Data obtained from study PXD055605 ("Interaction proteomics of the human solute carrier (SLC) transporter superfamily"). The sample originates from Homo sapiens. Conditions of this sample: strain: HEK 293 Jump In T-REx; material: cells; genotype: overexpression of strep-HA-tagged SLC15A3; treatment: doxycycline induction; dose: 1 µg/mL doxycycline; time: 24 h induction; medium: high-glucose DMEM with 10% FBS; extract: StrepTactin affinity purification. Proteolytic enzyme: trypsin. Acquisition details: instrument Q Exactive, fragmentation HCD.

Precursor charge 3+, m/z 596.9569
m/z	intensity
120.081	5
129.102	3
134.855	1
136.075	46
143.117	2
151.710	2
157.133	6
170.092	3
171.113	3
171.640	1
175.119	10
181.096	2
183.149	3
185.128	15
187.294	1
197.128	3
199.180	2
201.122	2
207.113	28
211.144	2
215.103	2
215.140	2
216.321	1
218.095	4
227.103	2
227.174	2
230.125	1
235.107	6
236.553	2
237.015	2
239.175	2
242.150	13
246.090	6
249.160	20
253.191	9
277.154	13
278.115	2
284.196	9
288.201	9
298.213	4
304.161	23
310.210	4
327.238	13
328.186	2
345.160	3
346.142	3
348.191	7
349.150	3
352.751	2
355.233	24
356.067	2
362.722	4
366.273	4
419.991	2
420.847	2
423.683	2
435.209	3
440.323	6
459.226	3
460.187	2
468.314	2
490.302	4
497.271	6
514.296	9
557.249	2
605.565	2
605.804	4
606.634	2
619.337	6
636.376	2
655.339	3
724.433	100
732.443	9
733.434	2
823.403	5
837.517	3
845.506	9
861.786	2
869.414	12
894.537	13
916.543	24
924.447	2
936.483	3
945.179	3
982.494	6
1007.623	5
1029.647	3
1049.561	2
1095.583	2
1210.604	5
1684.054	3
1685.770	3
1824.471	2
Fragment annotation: immonium Y 136.08, a2+ 207.11, y2+ 304.16, y7+ 869.41, y1+ 175.12, y8+ 982.49, b2+ 235.11, y10+ 1210.60, y10++ 605.80, b3+ 349.15, y7++ 435.21, y11++ 655.34, int NMV 345.16, int MVD 346.14, int MVDI 459.23, y9+ 1095.58, int NMVD 460.19, int VDI 328.19
Match: AYNMVDIIHS[+27.9949]VVDER
How sure: 85%
Next best: none of these (prob. 15%)
Mods: formylation on S10; Molecular formula: C77H121N21O26S; Calculated mass: 1787.8512 Da; Matched intensity: 26%; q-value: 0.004; From protein: Propionyl-CoA carboxylase beta chain, mitochondrial (PCCB, P05166); Position in protein: 313-327; Organism: Homo sapiens; Order not fixed by the main ion series: A1-Y2, H9-D13